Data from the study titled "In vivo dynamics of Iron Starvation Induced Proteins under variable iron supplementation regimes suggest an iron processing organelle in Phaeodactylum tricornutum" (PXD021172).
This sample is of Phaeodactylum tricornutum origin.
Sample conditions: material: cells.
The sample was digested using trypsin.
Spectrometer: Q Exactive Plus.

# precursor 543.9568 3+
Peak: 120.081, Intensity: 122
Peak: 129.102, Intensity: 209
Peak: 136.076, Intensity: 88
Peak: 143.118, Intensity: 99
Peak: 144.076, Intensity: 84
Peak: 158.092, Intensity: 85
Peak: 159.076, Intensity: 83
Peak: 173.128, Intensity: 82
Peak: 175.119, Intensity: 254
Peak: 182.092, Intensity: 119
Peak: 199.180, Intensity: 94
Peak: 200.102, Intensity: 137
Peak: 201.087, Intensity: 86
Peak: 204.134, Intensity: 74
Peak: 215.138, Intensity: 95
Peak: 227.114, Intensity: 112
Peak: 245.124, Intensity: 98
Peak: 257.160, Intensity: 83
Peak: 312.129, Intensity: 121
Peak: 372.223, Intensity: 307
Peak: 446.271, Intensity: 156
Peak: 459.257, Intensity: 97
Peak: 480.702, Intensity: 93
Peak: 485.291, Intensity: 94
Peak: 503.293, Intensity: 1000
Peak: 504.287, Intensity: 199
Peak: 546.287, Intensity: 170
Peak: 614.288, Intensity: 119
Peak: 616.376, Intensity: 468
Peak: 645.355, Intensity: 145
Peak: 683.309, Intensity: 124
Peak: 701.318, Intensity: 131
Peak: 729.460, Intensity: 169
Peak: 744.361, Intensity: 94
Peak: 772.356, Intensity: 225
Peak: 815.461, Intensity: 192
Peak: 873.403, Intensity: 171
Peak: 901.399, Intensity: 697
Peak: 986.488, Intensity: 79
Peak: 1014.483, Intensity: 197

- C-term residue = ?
  It is arginine (R).

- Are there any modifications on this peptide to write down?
  The answer is no.

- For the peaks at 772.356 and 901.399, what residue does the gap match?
  A gap of 129.043 fits glutamate (E), residue mass 129.043.

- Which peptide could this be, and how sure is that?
  ARGEAESAELIGTAVR (very high)

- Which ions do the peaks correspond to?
  158.09 -> y_1-NH3 | 159.08 -> internal SA | 175.12 -> y_1 | 201.09 -> internal EA | 257.16 -> y_2-NH3 | 446.27 -> y_4 | 503.29 -> y_5 | 614.29 -> b_6 | 616.38 -> y_6 | 683.31 -> b_7-H2O | 701.32 -> b_7 | 729.46 -> y_7 | 744.36 -> a_8 | 772.36 -> b_8 | 873.40 -> a_9 | 901.40 -> b_9 | 986.49 -> a_10 | 1014.48 -> b_10

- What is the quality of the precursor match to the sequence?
  From the calculated m/z, 543.9567, an error of +0.2 ppm follows.

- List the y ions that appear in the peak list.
  y1, y4, y5, y6 and y7.

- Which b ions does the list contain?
  b6, b7, b8, b9 and b10.

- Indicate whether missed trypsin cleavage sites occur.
  1, C-terminal to R2.